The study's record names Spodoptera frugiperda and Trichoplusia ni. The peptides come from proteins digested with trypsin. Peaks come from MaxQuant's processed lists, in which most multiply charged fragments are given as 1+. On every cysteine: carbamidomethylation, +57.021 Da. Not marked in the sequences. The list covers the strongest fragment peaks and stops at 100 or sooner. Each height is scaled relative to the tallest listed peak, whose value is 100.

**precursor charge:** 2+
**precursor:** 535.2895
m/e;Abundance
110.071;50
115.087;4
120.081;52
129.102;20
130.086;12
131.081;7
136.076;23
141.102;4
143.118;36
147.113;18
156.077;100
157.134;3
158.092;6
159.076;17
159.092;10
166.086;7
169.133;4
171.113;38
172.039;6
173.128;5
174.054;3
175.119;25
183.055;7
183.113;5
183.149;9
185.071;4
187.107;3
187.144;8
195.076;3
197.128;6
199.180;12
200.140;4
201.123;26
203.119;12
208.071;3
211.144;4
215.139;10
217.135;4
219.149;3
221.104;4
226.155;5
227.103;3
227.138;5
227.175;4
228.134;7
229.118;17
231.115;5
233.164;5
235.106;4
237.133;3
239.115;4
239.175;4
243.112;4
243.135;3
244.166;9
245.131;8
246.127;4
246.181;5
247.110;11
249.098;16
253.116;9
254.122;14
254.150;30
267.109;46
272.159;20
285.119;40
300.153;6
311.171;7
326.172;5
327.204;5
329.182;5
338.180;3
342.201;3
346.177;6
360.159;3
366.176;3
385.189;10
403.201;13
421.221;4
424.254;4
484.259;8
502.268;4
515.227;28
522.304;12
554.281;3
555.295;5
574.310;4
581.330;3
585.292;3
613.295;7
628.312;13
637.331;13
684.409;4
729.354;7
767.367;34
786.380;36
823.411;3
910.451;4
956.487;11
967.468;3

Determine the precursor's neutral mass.
Take the m/z, subtract 1.00728, multiply what remains by 2, and you get 1068.564 Da.

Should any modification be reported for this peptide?
None to report.

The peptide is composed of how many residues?
Peptide length = 10 residues.

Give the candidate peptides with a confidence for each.
#1 LGIGTLMVEH (prob. 0.99)

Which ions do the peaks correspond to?
mz,ion
110.071,Imm-H
143.118,a2
156.077,y1
171.113,b2
228.134,int. GIG
254.150,int. IGT-H2O
267.109,y2-H2O
272.159,int. IGT
285.119,y2
329.182,int. GIGT
346.177,int. TLM
360.159,int. MVE
366.176,y3-H2O
403.201,int. GTLM
424.254,b5-H2O
515.227,y4
628.312,y5
729.354,y6
786.380,y7
956.487,y9